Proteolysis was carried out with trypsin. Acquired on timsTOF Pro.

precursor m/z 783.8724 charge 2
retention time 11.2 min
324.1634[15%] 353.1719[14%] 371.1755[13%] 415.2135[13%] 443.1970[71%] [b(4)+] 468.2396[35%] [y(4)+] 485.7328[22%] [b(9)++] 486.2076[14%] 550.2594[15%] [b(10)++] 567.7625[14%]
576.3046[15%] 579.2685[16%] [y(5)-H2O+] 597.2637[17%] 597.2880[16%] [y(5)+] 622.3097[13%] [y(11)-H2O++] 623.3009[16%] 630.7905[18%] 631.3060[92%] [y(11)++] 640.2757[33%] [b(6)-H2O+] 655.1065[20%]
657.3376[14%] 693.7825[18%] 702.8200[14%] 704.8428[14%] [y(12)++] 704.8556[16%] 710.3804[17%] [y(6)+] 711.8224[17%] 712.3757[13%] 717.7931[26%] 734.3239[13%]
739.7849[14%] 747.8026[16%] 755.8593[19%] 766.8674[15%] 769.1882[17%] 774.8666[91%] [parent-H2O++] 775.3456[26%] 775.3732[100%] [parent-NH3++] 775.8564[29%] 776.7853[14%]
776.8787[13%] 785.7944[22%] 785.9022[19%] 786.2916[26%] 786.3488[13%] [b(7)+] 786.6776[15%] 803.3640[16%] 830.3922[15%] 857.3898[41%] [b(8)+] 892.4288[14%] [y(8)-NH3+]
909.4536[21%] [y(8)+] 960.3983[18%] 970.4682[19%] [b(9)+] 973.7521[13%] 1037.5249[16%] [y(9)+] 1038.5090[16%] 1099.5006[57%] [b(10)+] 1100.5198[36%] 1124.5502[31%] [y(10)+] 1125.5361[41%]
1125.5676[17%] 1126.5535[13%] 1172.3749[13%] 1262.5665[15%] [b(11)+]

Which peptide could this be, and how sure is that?
GTFHSQQALEYGTK
Confidence: secure

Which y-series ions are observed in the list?
y4, y5, y6, y8, y9, y10, y11 and y12.